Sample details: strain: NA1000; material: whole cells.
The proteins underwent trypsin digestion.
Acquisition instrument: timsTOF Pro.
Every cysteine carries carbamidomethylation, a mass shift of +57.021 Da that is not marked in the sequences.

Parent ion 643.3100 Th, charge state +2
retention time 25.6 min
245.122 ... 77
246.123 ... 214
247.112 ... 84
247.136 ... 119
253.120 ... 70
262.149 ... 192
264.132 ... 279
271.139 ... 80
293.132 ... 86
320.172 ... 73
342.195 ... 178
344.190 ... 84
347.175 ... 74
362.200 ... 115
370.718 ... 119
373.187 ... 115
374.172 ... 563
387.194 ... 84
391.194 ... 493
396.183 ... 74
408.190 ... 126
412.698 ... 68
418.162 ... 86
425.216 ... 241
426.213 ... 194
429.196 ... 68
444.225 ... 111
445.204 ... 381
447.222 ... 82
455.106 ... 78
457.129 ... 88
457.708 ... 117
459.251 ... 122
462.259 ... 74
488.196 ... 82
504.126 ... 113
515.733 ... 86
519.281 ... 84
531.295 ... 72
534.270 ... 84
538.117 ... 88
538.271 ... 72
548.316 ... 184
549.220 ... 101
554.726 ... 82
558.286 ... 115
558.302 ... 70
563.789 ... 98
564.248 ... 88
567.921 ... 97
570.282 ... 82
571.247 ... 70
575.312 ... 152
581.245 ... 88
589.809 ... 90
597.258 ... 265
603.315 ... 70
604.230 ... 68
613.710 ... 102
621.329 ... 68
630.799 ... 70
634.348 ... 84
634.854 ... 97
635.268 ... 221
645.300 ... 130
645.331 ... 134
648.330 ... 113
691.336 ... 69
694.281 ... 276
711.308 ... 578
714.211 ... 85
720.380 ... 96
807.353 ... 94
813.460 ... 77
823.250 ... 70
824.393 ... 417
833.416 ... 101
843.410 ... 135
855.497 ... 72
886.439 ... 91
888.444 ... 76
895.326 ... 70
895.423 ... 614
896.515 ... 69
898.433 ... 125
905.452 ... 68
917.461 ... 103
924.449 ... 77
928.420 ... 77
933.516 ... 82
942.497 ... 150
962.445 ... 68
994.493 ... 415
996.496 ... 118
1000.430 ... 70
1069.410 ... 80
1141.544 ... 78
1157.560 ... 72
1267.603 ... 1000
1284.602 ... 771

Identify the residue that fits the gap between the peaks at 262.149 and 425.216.
The spacing of 163.067 matches tyrosine (Y), whose residue mass is 163.063.

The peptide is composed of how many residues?
11 amino acid residues.

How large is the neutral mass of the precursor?
Taking the proton mass 1.00728 off the m/z and then multiplying by 2 gives 1284.605 Da.

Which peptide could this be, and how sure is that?
QYVAINGDYRS, probability 99%

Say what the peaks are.
262.149 y2 +RS, 425.216 y3 +Y, 597.258 y5 +GD, 711.308 y6 +N, 824.393 y7 +I, 412.698 y7²⁺, 895.423 y8 +A, 994.493 y9 +V, 1157.560 y10 +Y, 391.194 b3 +QYV, 575.312 b5 +AI, 245.122 y2-NH3, 408.190 y3-NH3, 694.281 y6-NH3, 807.353 y7-NH3, 570.282 y10-H2O²⁺, 373.187 b3-H2O, 374.172 b3-NH3, 444.225 b4-H2O, 445.204 b4-NH3, 558.286 b5-NH3, 843.410 b8-H2O, 264.132 a2

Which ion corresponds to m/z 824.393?
The ion observed at m/z 824.393 is y7. It represents the last 7 residues (INGDYRS), charge 1+.

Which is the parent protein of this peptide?
Arginine biosynthesis bifunctional protein ArgJ (argJ, Q9A3Y4), residues 393 to 403.

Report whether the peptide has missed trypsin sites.
Yes; the enzyme missed 1, after R10.